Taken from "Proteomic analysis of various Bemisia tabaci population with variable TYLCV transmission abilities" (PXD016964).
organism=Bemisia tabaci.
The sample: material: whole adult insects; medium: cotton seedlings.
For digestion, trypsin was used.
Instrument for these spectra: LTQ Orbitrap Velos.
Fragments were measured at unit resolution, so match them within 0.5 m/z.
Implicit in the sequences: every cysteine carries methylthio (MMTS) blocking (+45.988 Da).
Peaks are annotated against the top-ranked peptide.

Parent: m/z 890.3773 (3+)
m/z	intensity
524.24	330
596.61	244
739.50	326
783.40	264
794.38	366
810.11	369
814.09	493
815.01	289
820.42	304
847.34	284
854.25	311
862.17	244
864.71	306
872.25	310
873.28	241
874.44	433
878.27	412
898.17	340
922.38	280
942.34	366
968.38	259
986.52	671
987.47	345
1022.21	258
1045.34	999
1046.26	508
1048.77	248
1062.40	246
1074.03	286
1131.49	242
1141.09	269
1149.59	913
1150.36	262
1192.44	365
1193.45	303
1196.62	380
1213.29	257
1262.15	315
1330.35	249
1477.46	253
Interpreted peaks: y4 (524.24) | y9(2+) (596.61) | b14(2+) (739.50) | y6 (783.40) | y14(2+) (864.71) | y7 (898.17) | b9 (942.34) | y8 (1045.34) | y8 13C (1046.26) | y19(2+) (1149.59) | y9 (1192.44) | y9 13C (1193.45) | b21(2+) (1196.62) | y20(2+) (1213.29) | b22(2+) (1262.15) | b14 (1477.46)
Hits:
1. AGDQPPFNDPFSGFFFDMQDMMK, fairly high
Modified residues: none | Calculated mass: 2668.1073 Da | Mass error: +1.0 ppm | Explained intensity: 46% | Cleavages seen: 10 of 22 | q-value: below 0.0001 | Taxon: Bemisia tabaci | Precursor neutral mass: 2668.110 Da | Residues whose order the peaks leave open: A1-D3, P5-D9, P10-F14, M18-Q19, D20-M21